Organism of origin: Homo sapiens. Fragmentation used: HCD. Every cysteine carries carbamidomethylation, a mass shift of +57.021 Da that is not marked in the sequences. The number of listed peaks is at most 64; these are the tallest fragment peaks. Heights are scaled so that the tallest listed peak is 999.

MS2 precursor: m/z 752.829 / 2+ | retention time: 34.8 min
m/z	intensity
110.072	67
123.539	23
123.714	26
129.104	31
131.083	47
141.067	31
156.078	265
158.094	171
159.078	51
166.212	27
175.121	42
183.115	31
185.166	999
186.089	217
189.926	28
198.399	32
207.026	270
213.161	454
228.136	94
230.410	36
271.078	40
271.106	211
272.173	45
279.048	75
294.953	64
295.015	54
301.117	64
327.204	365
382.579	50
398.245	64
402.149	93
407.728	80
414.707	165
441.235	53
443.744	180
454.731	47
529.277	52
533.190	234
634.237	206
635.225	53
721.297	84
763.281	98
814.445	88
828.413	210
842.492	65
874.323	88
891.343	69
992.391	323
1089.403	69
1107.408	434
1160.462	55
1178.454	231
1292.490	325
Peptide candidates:
1) VLNADTQETMMDH (99%)
PTMs: none | Chemical formula: C60H97N17O24S2 | Monoisotopic mass: 1503.6334 Da | Intensity explained: 71% | Measured neutral mass: 1503.643 Da | Order taken from the database: V1-L2
Annotation: imm(H) at 110.072, y1 at 156.078, NA-28 internal at 158.094, a2 at 185.166, NA internal at 186.089, b2 at 213.161, LN internal at 228.136, y2 at 271.106, NAD internal at 301.117, b3 at 327.204, b4 at 398.245, y3 at 402.149, y4 at 533.190, y5 at 634.237, y6 at 763.281, y7-17 at 874.323, y7 at 891.343, y8 at 992.391, y9-18 at 1089.403, y9 at 1107.408, y10 at 1178.454, y11 at 1292.490